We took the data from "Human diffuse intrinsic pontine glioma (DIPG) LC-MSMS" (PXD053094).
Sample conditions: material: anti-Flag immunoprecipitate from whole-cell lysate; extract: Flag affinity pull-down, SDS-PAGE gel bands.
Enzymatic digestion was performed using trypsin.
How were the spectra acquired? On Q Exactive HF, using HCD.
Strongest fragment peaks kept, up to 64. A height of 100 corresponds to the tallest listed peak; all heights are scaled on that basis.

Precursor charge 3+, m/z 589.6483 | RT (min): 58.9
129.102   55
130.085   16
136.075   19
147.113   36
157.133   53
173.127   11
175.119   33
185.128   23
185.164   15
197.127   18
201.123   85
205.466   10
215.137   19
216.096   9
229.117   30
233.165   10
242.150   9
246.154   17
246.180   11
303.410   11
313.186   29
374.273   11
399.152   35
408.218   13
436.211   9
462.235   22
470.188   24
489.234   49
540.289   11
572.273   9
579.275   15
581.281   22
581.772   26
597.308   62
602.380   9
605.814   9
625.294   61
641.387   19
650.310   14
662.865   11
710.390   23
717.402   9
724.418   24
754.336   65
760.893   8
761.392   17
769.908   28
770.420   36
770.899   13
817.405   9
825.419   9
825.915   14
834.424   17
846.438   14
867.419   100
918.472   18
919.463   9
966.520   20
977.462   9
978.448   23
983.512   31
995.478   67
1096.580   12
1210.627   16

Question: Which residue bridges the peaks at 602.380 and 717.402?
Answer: Difference 115.022, in line with aspartate (D) (residue mass 115.027).

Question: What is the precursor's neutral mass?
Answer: First m/z − 1.00728, then × 3: 1765.923 Da.

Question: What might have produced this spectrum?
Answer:
  VENTLNIHEDLDKVK, probability 99%

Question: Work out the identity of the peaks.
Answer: {"y1-H2O": 129.102, "y1-NH3": 130.085, "y1": 147.113, "a2": 201.123, "b2": 229.117, "y2": 246.180, "y3": 374.273, "y9-NH3++": 540.289, "y10-NH3++": 597.308, "y5": 602.380, "y10++": 605.814, "y6": 717.402, "y13-H2O++": 760.893, "b13++": 761.392, "y13++": 769.908, "y14-H2O++": 825.419, "y14-NH3++": 825.915, "y14++": 834.424, "y7": 846.438, "y8": 983.512, "y9": 1096.580, "y10": 1210.627}